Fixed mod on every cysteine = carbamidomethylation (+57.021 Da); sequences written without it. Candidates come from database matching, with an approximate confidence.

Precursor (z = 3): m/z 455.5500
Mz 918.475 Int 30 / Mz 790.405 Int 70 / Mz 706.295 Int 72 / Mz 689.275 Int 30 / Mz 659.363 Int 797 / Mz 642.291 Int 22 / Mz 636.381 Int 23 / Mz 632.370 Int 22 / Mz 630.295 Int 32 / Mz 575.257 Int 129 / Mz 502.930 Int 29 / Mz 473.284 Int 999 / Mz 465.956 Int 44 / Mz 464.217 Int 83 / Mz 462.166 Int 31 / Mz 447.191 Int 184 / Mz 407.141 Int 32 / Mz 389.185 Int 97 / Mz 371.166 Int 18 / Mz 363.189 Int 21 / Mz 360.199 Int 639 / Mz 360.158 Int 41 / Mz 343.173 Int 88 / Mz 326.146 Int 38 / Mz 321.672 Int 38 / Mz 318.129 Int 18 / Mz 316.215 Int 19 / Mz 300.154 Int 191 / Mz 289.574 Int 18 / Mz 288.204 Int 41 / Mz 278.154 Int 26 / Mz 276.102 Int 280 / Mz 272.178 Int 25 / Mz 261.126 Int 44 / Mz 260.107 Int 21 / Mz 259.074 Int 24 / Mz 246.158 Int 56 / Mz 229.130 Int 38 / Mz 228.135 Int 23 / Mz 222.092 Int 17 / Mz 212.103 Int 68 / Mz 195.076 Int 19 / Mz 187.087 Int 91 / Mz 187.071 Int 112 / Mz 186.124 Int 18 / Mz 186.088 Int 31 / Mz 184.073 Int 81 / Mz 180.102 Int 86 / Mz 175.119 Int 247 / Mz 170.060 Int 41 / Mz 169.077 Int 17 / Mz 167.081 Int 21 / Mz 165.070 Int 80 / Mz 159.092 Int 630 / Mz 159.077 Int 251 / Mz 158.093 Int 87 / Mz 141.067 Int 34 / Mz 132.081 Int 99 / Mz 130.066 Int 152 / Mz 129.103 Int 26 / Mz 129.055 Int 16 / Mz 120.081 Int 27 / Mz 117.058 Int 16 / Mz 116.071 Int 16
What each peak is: 473.28 is y4, 659.36 is y5, 360.20 is y3, 159.09 is immonium W, 276.10 is internal M(ox)Q, 159.08 is a2, 175.12 is y1, 300.15 is b3, 447.19 is b4, 575.26 is b5, 187.07 is b2, 389.19 is internal IM(ox)Q, 343.17 is y3-17, 158.09 is y1-17, 706.30 is b6, 790.41 is y6, 246.16 is y2, 261.13 is internal IM(ox), 229.13 is y2-17, 321.67 is y5-17^2, 407.14 is internal M(ox)QM, 186.09 is internal NA, 918.48 is y7, 228.14 is internal LN, 642.29 is b6-64, 260.11 is internal QM, 318.13 is internal MW
Top candidate: DAIM(ox)QMWLNAR
Match confidence: 0.90
Other possibilities: none close
Elemental formula: C58H93N17O17S2 | Organism: Homo sapiens | Residues the ladder does not order: D1-A2

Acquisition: The sample is from Homo sapiens. Digest: trypsin. The fragmentation method was HCD.